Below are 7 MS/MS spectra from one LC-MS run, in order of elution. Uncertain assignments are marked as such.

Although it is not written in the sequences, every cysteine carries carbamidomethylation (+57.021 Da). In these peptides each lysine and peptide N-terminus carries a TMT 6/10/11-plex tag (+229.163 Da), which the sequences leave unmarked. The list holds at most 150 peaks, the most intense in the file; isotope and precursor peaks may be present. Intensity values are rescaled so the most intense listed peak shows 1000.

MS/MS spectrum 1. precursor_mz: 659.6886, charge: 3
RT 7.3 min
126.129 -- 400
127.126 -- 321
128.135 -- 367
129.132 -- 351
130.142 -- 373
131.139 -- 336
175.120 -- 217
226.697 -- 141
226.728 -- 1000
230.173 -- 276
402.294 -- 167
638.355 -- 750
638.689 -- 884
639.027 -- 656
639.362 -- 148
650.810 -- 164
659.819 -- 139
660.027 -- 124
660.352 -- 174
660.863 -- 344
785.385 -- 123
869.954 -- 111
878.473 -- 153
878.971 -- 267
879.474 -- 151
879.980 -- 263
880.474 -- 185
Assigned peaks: none made
Peptide matches: unidentified

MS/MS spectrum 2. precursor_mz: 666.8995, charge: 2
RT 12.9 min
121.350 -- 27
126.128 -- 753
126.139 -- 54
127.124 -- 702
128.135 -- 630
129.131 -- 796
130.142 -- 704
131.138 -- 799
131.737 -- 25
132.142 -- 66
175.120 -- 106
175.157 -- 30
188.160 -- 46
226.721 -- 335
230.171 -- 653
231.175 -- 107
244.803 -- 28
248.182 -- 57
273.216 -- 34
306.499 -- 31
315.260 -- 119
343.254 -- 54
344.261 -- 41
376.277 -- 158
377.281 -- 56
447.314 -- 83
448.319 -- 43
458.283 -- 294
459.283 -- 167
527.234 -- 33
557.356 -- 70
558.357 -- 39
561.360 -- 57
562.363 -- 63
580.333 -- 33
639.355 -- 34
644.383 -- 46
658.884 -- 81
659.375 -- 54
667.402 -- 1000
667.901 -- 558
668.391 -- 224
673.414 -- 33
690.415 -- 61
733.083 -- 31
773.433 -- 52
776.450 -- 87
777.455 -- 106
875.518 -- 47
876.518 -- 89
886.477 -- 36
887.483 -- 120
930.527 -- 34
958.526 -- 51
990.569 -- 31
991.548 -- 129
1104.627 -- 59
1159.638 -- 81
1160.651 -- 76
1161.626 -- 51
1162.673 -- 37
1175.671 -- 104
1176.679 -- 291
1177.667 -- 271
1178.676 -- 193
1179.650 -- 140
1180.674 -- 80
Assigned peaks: 376.277 = y1 +K, 447.314 = y2 +A, 561.360 = y3 +N, 776.450 = y5 +SQ, 875.518 = y6 +V, 343.254 = b1 +I, 458.283 = b2 +D, 557.356 = b3 +V, 644.383 = b4 +S, 315.260 = a1, 230.171 = intact tag, 126.128 = tag reporter, 127.124 = tag reporter, 128.135 = tag reporter, 129.131 = tag reporter, 130.142 = tag reporter, 131.138 = tag reporter, 132.142 = tag reporter M+1, 231.175 = intact tag M+1, 377.281 = y1 M+1, 448.319 = y2 M+1, 459.283 = b2 M+1, 558.357 = b3 M+1
Peptide matches:
* IDVSQNAK (confidence 90%)
Chemical formula: C52[13C]8H103N13[15N]2O18 | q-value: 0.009 | Residues whose order the peaks leave open: none

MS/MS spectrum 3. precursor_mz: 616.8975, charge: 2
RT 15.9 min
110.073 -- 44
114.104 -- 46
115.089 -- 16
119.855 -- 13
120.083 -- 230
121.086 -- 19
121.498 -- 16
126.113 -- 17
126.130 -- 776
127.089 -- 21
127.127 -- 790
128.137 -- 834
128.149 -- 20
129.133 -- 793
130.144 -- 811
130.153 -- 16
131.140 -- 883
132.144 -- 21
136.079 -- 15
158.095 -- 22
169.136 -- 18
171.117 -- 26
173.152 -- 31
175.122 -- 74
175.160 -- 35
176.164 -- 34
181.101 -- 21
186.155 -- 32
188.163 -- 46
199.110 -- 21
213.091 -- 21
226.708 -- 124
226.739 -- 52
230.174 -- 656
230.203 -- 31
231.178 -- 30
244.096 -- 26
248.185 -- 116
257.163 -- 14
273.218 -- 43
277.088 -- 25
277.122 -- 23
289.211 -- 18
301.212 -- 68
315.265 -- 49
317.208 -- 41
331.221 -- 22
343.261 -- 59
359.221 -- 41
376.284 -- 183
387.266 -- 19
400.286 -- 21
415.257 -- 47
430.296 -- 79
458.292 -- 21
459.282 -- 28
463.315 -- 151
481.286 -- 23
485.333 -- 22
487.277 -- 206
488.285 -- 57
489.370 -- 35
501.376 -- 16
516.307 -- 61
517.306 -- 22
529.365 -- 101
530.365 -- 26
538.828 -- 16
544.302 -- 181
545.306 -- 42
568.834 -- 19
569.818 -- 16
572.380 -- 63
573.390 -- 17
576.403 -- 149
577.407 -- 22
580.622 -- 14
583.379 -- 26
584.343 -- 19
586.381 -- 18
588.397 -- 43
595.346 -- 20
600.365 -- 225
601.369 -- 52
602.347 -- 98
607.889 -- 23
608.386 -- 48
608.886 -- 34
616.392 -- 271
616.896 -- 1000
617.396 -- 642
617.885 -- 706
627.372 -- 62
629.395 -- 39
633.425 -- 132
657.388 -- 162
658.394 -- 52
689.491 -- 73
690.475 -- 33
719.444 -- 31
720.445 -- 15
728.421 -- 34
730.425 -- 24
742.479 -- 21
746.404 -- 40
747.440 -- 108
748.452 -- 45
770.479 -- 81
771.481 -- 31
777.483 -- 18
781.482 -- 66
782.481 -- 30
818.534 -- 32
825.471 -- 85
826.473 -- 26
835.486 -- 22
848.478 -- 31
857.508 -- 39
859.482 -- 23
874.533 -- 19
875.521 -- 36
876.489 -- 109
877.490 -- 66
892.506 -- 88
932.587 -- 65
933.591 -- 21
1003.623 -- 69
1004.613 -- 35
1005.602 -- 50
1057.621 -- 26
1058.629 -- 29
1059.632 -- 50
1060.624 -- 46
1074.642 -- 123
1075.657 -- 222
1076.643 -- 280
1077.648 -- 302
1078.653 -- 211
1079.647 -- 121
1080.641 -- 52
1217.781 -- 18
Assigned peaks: 376.284 = y1 +K, 463.315 = y2 +S, 576.403 = y3 +I, 689.491 = y4 +I, 818.534 = y5 +E, 932.587 = y6 +N, 301.212 = b1 +A, 415.257 = b2 +N, 544.302 = b3 +E, 657.388 = b4 +I, 770.479 = b5 +I, 857.508 = b6 +S, 273.218 = a1, 387.266 = a2, 516.307 = a3, 629.395 = a4, 742.479 = a5, 607.889 = parent-H2O^2+, 608.386 = parent-NH3^2+, 616.896 = parent^2+, 230.174 = intact tag, 126.130 = tag reporter, 127.127 = tag reporter, 128.137 = tag reporter, 129.133 = tag reporter, 130.144 = tag reporter, 131.140 = tag reporter, 132.144 = tag reporter M+1, 231.178 = intact tag M+1, 517.306 = a3 M+1, 545.306 = b3 M+1, 577.407 = y3 M+1, 608.886 = parent-NH3^2+ M+1, 617.396 = parent^2+ M+1, 658.394 = b4 M+1, 771.481 = b5 M+1, 933.591 = y6 M+1
Peptide matches:
* ANEIISK (confidence 80%)
* ANELISK (confidence 10%)

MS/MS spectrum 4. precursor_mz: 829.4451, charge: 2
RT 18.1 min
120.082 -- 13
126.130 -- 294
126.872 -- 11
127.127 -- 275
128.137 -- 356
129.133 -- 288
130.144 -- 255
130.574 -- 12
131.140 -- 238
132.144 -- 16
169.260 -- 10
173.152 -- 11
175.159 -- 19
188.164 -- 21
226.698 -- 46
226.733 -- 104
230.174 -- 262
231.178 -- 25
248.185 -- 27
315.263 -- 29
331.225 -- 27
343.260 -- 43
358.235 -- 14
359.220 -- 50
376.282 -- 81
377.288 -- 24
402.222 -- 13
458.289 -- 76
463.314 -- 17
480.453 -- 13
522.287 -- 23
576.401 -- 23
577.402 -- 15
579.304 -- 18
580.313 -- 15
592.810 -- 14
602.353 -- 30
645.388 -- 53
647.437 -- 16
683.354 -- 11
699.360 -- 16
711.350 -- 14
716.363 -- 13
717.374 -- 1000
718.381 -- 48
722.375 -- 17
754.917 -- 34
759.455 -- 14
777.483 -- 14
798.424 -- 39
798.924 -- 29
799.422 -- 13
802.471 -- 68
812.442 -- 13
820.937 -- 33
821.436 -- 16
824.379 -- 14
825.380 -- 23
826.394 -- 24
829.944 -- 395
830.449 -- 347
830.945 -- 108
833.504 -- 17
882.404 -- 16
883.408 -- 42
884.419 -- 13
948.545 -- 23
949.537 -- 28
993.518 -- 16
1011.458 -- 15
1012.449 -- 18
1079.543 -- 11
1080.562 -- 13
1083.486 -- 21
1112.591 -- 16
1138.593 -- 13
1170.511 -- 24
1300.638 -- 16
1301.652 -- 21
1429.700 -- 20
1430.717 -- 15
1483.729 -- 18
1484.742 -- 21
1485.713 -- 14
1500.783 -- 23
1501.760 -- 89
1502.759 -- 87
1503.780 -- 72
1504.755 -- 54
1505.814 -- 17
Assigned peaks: 376.282 = y1 +K, 576.401 = y3 +SI, 647.437 = y4 +A, 948.545 = y7 +GDE, 359.220 = b1 +E, 522.287 = b2 +Y, 579.304 = b3 +G, 882.404 = b6 +MGD, 1011.458 = b7 +E, 759.455 = y5-NH3, 331.225 = a1, 820.937 = parent-NH3^2+, 230.174 = intact tag, 126.130 = tag reporter, 127.127 = tag reporter, 128.137 = tag reporter, 129.133 = tag reporter, 130.144 = tag reporter, 131.140 = tag reporter, 132.144 = tag reporter M+1, 231.178 = intact tag M+1, 377.288 = y1 M+1, 577.402 = y3 M+1, 821.436 = parent-NH3^2+ M+1, 949.537 = y7 M+1, 1012.449 = b7 M+1
Peptide matches:
* EYGMGDEASIK (confidence 90%)
Chemical formula: C66[13C]8H118N14[15N]2O24S | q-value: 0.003 | Residues whose order the peaks leave open: G5-D6, S9-I10

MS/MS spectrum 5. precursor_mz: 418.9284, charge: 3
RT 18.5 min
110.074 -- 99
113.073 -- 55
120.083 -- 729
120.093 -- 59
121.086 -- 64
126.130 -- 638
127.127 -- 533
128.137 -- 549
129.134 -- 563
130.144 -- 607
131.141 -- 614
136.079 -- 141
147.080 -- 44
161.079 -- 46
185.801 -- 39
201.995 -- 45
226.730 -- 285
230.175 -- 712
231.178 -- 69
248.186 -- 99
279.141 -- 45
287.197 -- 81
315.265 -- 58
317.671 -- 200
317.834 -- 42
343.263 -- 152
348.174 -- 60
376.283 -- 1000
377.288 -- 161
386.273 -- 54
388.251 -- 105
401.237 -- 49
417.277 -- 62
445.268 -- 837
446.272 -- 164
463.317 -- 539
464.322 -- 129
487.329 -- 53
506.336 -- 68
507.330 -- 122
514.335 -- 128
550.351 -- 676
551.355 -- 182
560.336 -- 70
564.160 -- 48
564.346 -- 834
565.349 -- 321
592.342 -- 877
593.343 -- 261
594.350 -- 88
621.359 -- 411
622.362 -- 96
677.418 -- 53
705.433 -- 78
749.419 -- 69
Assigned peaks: 376.283 = y1 +K, 463.317 = y2 +S, 550.351 = y3 +S, 287.197 = b1 +G, 388.251 = b2 +T, 445.268 = b3 +G, 592.342 = b4 +F, 705.433 = b5 +L, 417.277 = a3, 564.346 = a4, 120.083 = imm F, 230.175 = intact tag, 126.130 = tag reporter, 127.127 = tag reporter, 128.137 = tag reporter, 129.134 = tag reporter, 130.144 = tag reporter, 131.141 = tag reporter, 121.086 = imm F M+1, 231.178 = intact tag M+1, 377.288 = y1 M+1, 446.272 = b3 M+1, 464.322 = y2 M+1, 551.355 = y3 M+1, 565.349 = a4 M+1, 593.343 = b4 M+1, 594.350 = b4 M+2
Peptide matches:
* GTGFLSSK (confidence 95%)
Chemical formula: C51[13C]8H97N11[15N]2O16 | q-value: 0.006 | Residues whose order the peaks leave open: none

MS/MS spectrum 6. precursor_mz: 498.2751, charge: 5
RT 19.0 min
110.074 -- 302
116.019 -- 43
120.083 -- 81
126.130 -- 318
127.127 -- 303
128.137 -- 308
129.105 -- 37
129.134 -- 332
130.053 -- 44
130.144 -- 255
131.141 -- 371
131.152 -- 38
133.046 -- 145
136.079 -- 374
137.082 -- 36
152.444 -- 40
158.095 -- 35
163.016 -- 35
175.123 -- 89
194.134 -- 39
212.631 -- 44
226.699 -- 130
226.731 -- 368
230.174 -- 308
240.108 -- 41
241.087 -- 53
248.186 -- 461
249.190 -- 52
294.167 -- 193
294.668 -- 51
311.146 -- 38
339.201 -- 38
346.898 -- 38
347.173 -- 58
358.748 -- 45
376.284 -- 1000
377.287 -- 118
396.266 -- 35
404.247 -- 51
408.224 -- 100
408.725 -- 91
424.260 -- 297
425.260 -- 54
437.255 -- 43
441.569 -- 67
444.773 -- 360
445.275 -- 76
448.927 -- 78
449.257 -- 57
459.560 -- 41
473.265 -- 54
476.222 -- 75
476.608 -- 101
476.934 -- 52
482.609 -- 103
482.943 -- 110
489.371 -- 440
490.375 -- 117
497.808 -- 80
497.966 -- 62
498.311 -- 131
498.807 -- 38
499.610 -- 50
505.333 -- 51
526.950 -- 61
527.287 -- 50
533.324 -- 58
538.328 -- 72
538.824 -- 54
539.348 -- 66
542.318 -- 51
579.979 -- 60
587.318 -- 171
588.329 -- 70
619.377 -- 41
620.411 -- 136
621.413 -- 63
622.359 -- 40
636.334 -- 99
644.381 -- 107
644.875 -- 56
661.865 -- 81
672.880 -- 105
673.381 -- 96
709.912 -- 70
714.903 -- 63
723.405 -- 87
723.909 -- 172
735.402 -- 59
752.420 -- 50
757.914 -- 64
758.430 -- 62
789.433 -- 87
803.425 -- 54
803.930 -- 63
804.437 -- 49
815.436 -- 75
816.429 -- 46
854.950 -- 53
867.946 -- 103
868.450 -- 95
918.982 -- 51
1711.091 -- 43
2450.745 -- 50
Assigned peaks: none made
Peptide matches: unknown

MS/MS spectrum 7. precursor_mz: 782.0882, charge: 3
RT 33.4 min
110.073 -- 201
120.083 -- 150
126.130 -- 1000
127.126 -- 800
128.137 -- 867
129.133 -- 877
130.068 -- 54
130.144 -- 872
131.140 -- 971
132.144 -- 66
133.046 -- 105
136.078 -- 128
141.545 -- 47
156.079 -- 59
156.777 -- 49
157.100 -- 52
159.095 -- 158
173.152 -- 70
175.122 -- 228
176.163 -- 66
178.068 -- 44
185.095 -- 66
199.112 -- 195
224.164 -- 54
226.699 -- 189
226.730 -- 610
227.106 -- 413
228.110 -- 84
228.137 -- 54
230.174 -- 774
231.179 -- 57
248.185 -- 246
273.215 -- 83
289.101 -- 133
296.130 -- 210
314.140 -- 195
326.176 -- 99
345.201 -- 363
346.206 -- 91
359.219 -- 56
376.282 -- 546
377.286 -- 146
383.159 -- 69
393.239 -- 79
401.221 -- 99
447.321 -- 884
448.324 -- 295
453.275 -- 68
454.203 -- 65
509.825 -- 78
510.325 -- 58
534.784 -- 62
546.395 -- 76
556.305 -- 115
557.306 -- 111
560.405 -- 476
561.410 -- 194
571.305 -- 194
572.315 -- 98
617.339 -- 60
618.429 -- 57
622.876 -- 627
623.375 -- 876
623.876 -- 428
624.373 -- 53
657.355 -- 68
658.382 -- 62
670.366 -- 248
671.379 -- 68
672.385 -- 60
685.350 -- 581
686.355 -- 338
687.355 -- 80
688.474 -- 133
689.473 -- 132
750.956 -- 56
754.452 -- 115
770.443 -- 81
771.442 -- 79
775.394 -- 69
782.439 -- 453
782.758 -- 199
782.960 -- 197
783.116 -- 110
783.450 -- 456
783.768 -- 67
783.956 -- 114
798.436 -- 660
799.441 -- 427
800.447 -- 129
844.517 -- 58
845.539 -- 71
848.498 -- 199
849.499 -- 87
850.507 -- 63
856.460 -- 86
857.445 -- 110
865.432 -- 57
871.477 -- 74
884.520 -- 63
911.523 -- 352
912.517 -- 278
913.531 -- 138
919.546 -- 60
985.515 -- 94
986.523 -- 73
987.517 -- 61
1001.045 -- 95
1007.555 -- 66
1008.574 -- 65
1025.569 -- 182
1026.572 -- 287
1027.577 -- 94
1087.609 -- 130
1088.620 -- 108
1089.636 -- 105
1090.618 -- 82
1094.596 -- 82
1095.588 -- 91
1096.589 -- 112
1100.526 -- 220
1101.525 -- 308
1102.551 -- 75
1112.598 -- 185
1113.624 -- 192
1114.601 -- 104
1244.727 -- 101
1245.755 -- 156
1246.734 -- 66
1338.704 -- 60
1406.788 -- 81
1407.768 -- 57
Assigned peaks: 175.122 = y1 +R, 401.221 = y3 +PE, 453.275 = y5^2+ +FK, 509.825 = y6^2+ +I, 1244.727 = y8 +PE, 622.876 = y8^2+, 345.201 = b1 +D, 571.305 = b3 +PE, 670.366 = b4 +V, 856.460 = b5 +W, 985.515 = b6 +E, 1100.526 = b7 +D, 671.379 = y9-H2O^2+, 120.083 = imm F, 159.095 = imm W, 230.174 = intact tag, 126.130 = tag reporter, 127.126 = tag reporter, 128.137 = tag reporter, 129.133 = tag reporter, 130.144 = tag reporter, 131.140 = tag reporter, 132.144 = tag reporter M+1, 231.179 = intact tag M+1, 346.206 = b1 M+1, 510.325 = y6^2+ M+1, 572.315 = b3 M+1, 623.375 = y8^2+ M+1, 623.876 = y8^2+ M+2, 624.373 = y8^2+ M+3, 986.523 = b6 M+1, 987.517 = b6 M+2
Peptide matches:
* DPEVWEDPEIFKPER (confidence 95%)
Chemical formula: C102[13C]8H164N22[15N]2O32 | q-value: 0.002 | Residues whose order the peaks leave open: P2-E3, P8-E9, F11-K12, P13-E14

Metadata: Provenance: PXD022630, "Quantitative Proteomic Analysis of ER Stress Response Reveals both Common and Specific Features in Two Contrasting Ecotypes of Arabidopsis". The sample was prepared from Arabidopsis thaliana. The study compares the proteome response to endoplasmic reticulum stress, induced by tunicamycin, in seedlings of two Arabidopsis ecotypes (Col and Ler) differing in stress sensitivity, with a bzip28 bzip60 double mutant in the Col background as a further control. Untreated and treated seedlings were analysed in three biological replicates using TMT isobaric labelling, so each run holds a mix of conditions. Recorded for this sample: material: whole seedlings. Digested with trypsin. Tandem mass spectra were obtained on Q Exactive by means of HCD fragmentation.